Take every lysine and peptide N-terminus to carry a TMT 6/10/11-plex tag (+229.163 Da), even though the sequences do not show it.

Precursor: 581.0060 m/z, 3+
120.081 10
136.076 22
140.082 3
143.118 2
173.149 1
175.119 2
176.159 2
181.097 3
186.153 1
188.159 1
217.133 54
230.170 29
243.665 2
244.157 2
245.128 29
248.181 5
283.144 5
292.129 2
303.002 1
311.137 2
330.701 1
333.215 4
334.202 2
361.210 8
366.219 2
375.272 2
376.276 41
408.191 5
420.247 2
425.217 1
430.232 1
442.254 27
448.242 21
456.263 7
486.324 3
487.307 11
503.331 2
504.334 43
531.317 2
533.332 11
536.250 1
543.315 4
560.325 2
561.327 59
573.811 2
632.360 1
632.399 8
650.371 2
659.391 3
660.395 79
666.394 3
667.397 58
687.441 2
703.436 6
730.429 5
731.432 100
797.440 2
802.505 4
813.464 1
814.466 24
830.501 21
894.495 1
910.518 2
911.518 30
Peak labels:
m/z 120.081: imm. F
m/z 136.076: imm. Y
m/z 217.133: int. PF-CO
m/z 230.170: tag ion
m/z 244.157: y2-NH3++
m/z 245.128: int. PF
m/z 283.144: int. FY-CO
m/z 292.129: int. YQ
m/z 311.137: int. FY
m/z 333.215: a1
m/z 334.202: y3++
m/z 361.210: b1
m/z 376.276: y1
m/z 408.191: int. PFY
m/z 420.247: a2
m/z 430.232: b2-H2O
m/z 448.242: b2
m/z 456.263: y5++
m/z 486.324: y2-H2O
m/z 487.307: y2-NH3
m/z 504.334: y2
m/z 533.332: a3
m/z 536.250: int. PFYQ
m/z 543.315: b3-H2O
m/z 561.327: b3
m/z 632.399: a4
m/z 650.371: y3-NH3
m/z 660.395: b4
m/z 667.397: y3
m/z 703.436: a5
m/z 731.432: b5
m/z 797.440: y4-NH3
m/z 802.505: a6
m/z 814.466: y4
m/z 830.501: b6
m/z 894.495: y5-NH3
m/z 911.518: y5
Match: MSLVAVPFYQK
Estimated probability: 99%
Formula: C77[13C]8H135N15[15N]2O19S
Calculated monoisotopic mass: 1740.0050 Da
Precursor error: -5.1 ppm
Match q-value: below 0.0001
Measured neutral mass: 1739.996 Da
Residues whose order the peaks leave open: none

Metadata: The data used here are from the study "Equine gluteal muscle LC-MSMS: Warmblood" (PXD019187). organism=Equus caballus. The study asks which molecular changes drive myofibrillar myopathy (MFM) in Warmblood horses. Gluteus medius biopsies from 5 MFM and 4 control Warmblood horses were profiled by TMT10 quantitative proteomics alongside a separate mRNA-seq dataset. Experimental condition: strain: Warmblood; material: gluteus medius muscle; mixed groups: myofibrillar myopathy and control horses in one TMT10 set; extract: RIPA buffer protein extract, tryptic peptides. Enzymatic digestion was performed using trypsin. MS instrument: Q Exactive HF.